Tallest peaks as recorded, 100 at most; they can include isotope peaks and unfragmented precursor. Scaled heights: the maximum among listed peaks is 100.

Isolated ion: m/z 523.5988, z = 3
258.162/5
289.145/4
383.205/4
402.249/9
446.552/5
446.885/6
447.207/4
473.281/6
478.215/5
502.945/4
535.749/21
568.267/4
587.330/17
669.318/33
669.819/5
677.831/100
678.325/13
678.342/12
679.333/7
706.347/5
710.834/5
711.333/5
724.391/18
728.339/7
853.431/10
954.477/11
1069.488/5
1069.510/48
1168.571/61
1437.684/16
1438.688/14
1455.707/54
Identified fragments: 383.21 b3-H2O; 402.25 y3; 473.28 y4; 587.33 y5; 669.32 y11-NH3^2; 669.82 y11-NH3^2+i; 677.83 y11^2; 724.39 y6; 853.43 y7; 954.48 y8; 1069.51 y9; 1168.57 y10; 1437.68 y12-H2O; 1438.69 y12-H2O+i; 1455.71 y12
Hits:
* ITWVDTEHNAVQR - confident
Elemental formula: C68H105N21O22
Monoisotopic mass: 1567.7743 Da
Precursor error: +0.2 ppm
Intensity explained: 77%
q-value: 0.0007
Neutral mass: 1567.775 Da
Specificity: one end was not made by the enzyme

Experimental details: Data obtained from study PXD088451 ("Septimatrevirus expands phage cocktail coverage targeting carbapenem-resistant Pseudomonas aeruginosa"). Proteolysis was carried out with trypsin. Run on timsTOF HT.